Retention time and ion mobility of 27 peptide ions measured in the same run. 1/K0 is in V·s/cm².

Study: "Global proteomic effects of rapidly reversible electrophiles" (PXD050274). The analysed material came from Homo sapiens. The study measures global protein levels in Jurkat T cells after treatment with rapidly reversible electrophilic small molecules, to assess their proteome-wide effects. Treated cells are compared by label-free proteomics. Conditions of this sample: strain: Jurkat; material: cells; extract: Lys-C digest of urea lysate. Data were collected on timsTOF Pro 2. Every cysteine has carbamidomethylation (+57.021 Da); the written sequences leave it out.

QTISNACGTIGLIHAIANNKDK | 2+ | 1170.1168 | 32.8 min | 1.265
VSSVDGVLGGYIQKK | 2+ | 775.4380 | 30.5 min | 1.103
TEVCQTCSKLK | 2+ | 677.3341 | 15.4 min | 0.969
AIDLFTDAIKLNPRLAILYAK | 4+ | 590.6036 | 45.8 min | 0.917
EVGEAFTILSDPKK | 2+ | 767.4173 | 32.2 min | 1.057
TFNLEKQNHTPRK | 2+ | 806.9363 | 15.4 min | 1.043
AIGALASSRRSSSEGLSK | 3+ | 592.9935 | 18.6 min | 0.873
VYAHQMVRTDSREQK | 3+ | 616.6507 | 14.0 min | 0.865
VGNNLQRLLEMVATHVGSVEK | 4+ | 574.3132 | 46.3 min | 0.795
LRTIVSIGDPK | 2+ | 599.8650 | 26.6 min | 0.952
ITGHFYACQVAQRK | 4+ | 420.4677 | 20.3 min | 0.776
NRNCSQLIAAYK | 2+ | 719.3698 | 22.3 min | 0.995
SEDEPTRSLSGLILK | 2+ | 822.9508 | 32.9 min | 1.077
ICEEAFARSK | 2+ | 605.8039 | 19.4 min | 0.956
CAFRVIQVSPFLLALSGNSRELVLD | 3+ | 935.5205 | 50.9 min | 1.188
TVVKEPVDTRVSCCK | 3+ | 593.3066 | 18.5 min | 0.889
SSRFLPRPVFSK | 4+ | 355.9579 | 26.0 min | 0.725
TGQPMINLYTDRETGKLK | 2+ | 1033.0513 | 27.5 min | 1.209
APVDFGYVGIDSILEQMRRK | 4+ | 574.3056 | 44.9 min | 0.823
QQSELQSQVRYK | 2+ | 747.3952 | 19.2 min | 1.036
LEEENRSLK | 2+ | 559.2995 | 14.7 min | 0.896
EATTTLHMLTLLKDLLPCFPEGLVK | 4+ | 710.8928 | 55.9 min | 0.922
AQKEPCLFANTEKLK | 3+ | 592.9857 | 24.7 min | 0.893
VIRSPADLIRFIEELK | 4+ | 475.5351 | 51.2 min | 0.805
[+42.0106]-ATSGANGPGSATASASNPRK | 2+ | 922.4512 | 17.1 min | 1.120
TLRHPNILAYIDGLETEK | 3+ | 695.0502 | 38.7 min | 0.907
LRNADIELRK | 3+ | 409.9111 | 18.4 min | 0.741